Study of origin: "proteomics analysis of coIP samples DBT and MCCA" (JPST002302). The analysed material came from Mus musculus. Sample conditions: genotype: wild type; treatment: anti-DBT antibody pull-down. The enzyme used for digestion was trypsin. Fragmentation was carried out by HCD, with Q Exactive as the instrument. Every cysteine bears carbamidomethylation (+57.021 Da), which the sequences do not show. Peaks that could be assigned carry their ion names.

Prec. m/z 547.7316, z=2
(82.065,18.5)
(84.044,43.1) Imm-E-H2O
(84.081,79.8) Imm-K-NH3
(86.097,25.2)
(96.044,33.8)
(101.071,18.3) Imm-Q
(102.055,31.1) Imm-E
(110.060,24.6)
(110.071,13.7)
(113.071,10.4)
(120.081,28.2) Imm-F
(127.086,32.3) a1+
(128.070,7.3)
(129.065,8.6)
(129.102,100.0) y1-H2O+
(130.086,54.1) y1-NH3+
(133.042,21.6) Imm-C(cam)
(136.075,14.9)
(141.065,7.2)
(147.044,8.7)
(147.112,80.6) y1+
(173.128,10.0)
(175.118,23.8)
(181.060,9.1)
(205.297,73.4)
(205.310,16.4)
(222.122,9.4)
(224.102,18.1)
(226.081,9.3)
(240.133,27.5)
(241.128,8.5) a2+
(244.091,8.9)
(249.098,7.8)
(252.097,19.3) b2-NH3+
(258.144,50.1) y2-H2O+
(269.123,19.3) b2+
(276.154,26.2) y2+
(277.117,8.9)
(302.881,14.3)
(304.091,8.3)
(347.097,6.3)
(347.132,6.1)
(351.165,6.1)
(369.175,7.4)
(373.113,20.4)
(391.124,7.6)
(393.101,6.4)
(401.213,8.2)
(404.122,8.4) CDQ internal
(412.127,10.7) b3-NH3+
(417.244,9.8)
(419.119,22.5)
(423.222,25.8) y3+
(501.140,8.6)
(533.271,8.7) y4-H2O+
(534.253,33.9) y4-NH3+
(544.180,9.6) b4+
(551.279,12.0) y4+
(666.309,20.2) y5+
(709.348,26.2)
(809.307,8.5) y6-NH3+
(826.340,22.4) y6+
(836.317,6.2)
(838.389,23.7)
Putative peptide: [Delta:H(2)C(2)]-QNCDQFEK (confidence 85%)
Error: -1.1 ppm
Taxon: Bos taurus
Neutral mass: 1093.449 Da
Order not fixed by the main ion series: Q1-N2